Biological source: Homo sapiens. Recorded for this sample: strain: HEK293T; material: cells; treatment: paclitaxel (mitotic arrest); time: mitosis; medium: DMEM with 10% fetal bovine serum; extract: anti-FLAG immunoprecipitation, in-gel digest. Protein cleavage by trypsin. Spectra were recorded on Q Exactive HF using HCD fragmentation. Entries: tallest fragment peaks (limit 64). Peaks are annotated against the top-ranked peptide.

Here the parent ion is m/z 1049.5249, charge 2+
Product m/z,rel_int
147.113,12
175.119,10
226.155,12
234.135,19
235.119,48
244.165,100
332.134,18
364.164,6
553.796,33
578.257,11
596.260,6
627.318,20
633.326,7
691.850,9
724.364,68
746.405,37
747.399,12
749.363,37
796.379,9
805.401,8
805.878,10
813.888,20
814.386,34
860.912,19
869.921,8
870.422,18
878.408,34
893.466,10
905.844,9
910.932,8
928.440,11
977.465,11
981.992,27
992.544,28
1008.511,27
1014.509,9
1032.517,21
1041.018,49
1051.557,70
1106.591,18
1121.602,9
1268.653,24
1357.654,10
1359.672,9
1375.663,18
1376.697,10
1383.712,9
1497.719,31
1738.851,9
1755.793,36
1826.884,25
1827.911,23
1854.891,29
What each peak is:
- 147.113: y1+
- 244.165: y2+
- 633.326: b5+
- 746.405: b6+
- 893.466: b7+
- 992.544: b8+
- 1106.591: b9+
- 553.796: b9++
- 691.850: b11++
- 1497.719: b12+
- 749.363: b12++
- 813.888: b13++
- 1755.793: b14+
- 878.408: b14++
- 1854.891: b15+
- 226.155: y2-H2O+
- 724.364: y12-H2O++
- 1826.884: y15-H2O+
- 1041.018: parent-NH3++
- 814.386: b13++ M+1
Candidates, best first:
1. RPH[+57.0215]NAIFVNFEDEEVPK, tentative, 55%
Precursor neutral mass: 2097.035 Da